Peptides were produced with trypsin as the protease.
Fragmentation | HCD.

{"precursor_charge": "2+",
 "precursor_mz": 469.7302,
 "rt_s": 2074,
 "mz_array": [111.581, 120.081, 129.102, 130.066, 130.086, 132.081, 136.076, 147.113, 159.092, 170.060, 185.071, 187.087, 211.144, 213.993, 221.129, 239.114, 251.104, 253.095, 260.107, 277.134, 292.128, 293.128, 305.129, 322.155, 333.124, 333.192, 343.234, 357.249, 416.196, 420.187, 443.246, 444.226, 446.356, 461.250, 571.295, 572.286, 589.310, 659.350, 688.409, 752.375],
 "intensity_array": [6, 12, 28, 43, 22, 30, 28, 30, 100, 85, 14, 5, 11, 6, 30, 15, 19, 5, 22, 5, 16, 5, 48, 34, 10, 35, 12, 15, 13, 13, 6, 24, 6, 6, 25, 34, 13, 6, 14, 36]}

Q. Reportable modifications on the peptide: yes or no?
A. Modifications to report: none.

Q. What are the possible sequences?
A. WYQQWK
Conf.: 0.99

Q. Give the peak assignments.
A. 129.102 (y1-H2O), 130.086 (y1-NH3), 136.076 (imm(Y)), 147.113 (y1), 159.092 (imm(W)), 292.128 (int(YQ)), 322.155 (a2), 333.192 (y2), 420.187 (int(YQQ)), 444.226 (y3-NH3), 461.250 (y3), 572.286 (y4-NH3), 589.310 (y4), 752.375 (y5)